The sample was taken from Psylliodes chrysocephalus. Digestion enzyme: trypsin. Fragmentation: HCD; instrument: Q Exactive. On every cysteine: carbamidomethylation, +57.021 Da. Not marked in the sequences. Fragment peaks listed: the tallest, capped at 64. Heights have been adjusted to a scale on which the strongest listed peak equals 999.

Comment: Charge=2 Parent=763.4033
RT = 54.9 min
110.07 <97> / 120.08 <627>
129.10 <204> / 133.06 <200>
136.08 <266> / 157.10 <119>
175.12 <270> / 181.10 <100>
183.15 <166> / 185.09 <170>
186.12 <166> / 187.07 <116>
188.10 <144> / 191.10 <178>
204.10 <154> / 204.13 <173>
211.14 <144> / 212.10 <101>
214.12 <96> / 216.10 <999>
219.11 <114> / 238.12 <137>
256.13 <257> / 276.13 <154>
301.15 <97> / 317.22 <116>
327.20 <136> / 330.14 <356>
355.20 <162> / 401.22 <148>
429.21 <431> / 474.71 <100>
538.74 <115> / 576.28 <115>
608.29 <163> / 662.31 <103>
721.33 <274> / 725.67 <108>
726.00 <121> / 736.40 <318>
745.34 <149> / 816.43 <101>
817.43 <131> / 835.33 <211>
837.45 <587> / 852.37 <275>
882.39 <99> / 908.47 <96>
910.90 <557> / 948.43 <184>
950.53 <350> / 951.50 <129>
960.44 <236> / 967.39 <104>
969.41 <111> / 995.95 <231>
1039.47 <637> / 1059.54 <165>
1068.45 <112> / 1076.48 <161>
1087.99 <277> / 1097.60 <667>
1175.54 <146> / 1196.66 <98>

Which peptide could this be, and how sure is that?
- NTNVFITGGTGFLGK: 99%

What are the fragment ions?
216.10 (b2), 1097.60 (y11), 120.08 (Imm-F), 837.45 (y9), 429.21 (b4), 330.14 (b3), 950.53 (y10), 736.40 (y8), 129.10 (y1-H2O), 204.13 (y2), 186.12 (y2-H2O), 401.22 (a4), 188.10 (a2), 317.22 (y3), 576.28 (b5), 1196.66 (y12)

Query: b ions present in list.
b2, b3, b4 and b5.